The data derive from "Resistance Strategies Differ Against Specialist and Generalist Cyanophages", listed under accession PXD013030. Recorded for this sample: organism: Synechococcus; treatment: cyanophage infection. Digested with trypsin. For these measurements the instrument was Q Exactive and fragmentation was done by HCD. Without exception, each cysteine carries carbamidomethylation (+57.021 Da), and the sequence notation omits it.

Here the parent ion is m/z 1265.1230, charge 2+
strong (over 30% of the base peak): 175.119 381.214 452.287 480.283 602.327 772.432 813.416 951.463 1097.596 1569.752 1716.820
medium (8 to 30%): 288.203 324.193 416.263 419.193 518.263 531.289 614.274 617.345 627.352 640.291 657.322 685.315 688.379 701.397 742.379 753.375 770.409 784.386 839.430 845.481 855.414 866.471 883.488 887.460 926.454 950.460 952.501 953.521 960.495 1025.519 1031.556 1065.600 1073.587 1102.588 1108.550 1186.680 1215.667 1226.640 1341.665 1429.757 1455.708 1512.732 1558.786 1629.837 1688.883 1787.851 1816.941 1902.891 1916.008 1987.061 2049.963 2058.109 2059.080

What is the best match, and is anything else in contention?
[-17.0265]-QLVGVFDAFGGNDEPIDAVADQLR
Certainty: almost certain, 99%

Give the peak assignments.
m/z 175.119: y1
m/z 288.203: y2
m/z 324.193: b3
m/z 381.214: b4
m/z 416.263: y3
m/z 419.193: internal-GVFD
m/z 452.287: a5
m/z 480.283: b5
m/z 531.289: y4
m/z 602.327: y5
m/z 627.352: b6
m/z 701.397: y6
m/z 742.379: b7
m/z 772.432: y7
m/z 813.416: b8
m/z 887.460: y8
m/z 1097.596: y10
m/z 1226.640: y11
m/z 1341.665: y12
m/z 1455.708: y13
m/z 1512.732: y14
m/z 1569.752: y15
m/z 1716.820: y16
m/z 1787.851: y17
m/z 1902.891: y18
m/z 2049.963: y19

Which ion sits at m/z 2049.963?
The peak at m/z 2049.963 is assigned to y19, which represents the last 19 residues (FDAFGGNDEPIDAVADQLR), charge 1+.

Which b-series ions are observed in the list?
b3, b4, b5, b6, b7 and b8.